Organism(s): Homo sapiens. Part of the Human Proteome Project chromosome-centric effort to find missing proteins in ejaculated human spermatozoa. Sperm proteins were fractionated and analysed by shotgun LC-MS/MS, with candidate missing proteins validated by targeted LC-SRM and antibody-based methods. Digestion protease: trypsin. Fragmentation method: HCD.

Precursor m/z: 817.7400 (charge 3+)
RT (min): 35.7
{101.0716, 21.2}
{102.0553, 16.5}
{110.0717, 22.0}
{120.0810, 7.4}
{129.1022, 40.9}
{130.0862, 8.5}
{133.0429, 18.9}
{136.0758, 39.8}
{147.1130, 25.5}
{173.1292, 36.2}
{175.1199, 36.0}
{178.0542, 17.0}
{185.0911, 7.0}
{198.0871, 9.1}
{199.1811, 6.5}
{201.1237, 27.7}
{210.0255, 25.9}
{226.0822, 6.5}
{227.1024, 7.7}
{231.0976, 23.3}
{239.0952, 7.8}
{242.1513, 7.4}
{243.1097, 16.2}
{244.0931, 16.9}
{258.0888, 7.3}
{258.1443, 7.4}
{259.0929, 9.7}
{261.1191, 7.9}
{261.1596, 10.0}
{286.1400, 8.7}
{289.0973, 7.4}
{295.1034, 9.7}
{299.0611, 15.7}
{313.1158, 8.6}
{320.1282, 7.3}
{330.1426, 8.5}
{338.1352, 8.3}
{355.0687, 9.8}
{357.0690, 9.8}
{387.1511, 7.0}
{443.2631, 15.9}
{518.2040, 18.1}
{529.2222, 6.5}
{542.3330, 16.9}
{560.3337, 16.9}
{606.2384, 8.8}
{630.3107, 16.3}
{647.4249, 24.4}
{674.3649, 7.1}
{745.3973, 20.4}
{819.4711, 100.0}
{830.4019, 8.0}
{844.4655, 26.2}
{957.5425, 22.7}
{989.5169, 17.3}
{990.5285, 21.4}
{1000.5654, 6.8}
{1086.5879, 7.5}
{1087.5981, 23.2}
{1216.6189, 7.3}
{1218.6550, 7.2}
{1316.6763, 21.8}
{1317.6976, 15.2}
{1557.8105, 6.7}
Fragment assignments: {"y1 +R": 175.1199, "y5": 674.3649, "y6 +A": 745.3973, "y7 +V": 844.4655, "y8 +L": 957.5425, "y9 +E": 1086.5879, "y11 +TE": 1316.6763, "y13 +LQ": 1557.8105, "b3 +QGG": 243.1097, "b4 +S": 330.1426, "b3-NH3": 226.0822, "b4-NH3": 313.1158, "a1": 101.0716, "int(SSY)": 338.1352, "immonium E": 102.0553, "immonium Y": 136.0758}
Proposed peptide: QGGSQSSYVLQTEELVANKQQ[+0.9840]R (0.40); QGGSQSSYVLQTEELVAN[+0.9840]KQQR (0.25); QGGSQSSYVLQTEELVANKQ[+0.9840]QR (0.25)
The site of the modification is ambiguous.
Source protein: Semenogelin-1 (SEMG1, P04279)